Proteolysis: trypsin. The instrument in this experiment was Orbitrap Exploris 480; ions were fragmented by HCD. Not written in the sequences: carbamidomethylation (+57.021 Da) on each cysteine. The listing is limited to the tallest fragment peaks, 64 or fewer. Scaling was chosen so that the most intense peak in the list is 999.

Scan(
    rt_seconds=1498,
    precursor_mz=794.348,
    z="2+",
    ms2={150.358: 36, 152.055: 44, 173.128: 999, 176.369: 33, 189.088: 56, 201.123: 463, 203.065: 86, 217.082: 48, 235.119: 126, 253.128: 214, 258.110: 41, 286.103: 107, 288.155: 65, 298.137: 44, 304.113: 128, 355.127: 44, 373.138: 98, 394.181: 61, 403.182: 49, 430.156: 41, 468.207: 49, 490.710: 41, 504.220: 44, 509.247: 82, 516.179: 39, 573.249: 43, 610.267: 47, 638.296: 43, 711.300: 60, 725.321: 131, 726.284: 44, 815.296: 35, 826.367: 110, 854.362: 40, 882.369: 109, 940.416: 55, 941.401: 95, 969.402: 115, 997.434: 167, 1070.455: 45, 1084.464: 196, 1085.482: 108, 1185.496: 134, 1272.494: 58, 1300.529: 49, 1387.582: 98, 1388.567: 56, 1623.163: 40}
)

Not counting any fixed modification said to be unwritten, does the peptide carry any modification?
No, none.

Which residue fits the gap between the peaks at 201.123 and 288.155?
That is a gap of 87.032, so it matches serine (S) (residue mass 87.032).

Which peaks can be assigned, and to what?
a2	173.128
internal TS	189.088
b2	201.123
internal SD	203.065
internal DT	217.082
y2-H2O	235.119
y2	253.128
internal SDT-H2O	286.103
b3	288.155
internal SDT	304.113
internal NAAH	394.181
b4	403.182
y10-NH3++	490.710
y5	509.247
b6-H2O	573.249
y6	638.296
y7	725.321
y8	826.367
y9	940.416
y10	997.434
y11	1084.464
y13	1300.529
y14	1387.582

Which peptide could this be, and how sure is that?
  SLSDTSGNTSENAAHP, almost certain, 99%

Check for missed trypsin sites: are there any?
None were missed.